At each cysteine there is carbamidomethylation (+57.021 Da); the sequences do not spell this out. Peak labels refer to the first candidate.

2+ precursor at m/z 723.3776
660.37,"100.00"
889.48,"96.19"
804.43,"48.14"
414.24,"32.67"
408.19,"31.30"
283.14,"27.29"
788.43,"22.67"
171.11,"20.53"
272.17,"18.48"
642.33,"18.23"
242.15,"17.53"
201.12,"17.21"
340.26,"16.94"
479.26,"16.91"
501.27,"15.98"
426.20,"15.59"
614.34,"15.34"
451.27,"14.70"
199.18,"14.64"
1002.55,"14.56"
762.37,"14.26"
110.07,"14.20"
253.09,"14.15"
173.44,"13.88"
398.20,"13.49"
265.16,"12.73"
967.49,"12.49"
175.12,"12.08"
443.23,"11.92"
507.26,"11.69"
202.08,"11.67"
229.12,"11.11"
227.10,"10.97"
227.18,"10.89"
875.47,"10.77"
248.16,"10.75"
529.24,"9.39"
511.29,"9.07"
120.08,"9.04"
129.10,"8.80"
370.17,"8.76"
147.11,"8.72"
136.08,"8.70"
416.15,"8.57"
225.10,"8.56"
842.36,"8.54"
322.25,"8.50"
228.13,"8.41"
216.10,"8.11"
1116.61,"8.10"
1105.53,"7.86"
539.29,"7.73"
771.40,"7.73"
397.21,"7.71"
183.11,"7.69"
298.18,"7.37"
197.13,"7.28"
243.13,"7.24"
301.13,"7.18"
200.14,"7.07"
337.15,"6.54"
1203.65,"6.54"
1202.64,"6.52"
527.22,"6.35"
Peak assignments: {"y1": 147.11, "y2": 248.16, "y3": 408.19, "y4": 507.26, "y7": 804.43, "y8": 967.49, "b2": 227.18, "b4": 479.26, "b5": 642.33, "y1-H2O": 129.10, "a2": 199.18, "a4": 451.27, "a5": 614.34, "int. PTV": 298.18, "int. DHY": 416.15, "H immonium": 110.07, "Y immonium": 136.08}
Peptide call: LLDHYPTVVCTK
Match confidence: secure, 99%
Other candidates: none found
Modifications: only the fixed ones; Theoretical neutral mass: 1444.7384 Da; Precursor error: +1.5 ppm; Cleavages seen: 7 of 11; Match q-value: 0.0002; Residues the ladder does not order: D3-H4, P6-V8

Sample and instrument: Material from Arabidopsis thaliana was analysed. The sample: strain: T87 cell line; material: cultured cells; genotype: stably expressing 3xFLAG-10xHis-NRPE1 and GFP; extract: anti-FLAG affinity purified Pol V complex; medium: JPL3 medium. The protease used was trypsin. MS/MS on Q Exactive, fragmentation by HCD.